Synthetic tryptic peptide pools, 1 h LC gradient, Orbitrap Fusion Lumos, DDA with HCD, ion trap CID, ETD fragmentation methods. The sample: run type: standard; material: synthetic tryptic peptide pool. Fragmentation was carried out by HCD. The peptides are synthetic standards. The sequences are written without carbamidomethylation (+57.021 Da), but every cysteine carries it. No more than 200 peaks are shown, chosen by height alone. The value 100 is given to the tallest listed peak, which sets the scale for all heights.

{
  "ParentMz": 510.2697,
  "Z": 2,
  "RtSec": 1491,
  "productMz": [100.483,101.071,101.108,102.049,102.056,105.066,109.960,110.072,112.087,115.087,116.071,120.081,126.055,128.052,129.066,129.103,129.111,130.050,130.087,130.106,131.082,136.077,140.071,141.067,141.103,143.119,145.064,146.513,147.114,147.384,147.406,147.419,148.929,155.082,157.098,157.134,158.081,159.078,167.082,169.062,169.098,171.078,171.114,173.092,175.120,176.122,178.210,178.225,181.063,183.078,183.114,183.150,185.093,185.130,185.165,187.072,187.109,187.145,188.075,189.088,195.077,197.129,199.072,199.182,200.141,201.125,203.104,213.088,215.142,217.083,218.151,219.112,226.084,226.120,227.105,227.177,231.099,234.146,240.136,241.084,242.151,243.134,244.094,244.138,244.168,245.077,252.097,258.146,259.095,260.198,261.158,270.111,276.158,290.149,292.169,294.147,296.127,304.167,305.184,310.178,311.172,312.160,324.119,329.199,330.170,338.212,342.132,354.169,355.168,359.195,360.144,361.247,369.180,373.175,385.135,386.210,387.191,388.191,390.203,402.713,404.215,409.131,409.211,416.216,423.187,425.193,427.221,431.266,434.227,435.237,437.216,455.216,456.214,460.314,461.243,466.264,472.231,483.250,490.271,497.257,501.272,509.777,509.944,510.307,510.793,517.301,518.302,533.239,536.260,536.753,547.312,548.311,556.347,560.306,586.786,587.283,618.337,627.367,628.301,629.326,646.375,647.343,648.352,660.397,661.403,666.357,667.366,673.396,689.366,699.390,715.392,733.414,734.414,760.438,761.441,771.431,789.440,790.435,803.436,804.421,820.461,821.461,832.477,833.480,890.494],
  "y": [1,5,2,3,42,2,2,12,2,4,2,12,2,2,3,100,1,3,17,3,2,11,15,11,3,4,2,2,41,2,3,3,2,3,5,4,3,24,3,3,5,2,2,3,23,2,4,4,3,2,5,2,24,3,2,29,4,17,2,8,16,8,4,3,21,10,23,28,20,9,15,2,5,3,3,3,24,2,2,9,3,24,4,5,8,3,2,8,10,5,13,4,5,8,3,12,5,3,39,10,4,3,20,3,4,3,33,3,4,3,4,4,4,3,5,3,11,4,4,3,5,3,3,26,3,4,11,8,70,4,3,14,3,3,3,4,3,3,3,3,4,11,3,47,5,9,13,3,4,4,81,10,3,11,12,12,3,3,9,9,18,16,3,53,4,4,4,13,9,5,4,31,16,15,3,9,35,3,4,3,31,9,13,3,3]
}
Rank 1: ETELIESAK - 99%
Monoisotopic mass: 1018.5183 Da
Error: +6.5 ppm
Share of listed intensity explained: 41%
Backbone bonds with an ion: 8 of 8
Order not shown by the fragments: none
Peaks accounted for: 129.103 (y1-H2O); 547.312 (y5); 434.227 (y4); 660.397 (y6); 102.056 (a1); 147.114 (y1); 305.184 (y3); 789.440 (y7); 342.132 (b3-H2O); 213.088 (b2-H2O); 416.216 (y4-H2O); 231.099 (b2); 203.104 (a2); 200.141 (y2-H2O); 130.087 (y1-NH3); 218.151 (y2); 455.216 (b4-H2O); 201.125 (y2-NH3); 548.311 (y5 isotope); 771.431 (y7-H2O); 661.403 (y6 isotope); 330.170 (int. IES); 360.144 (b3); 435.237 (y4 isotope); 790.435 (y7 isotope); 312.160 (int. IES-H2O); 890.494 (y8); 456.214 (b4-H2O isotope); 101.108 (imm K)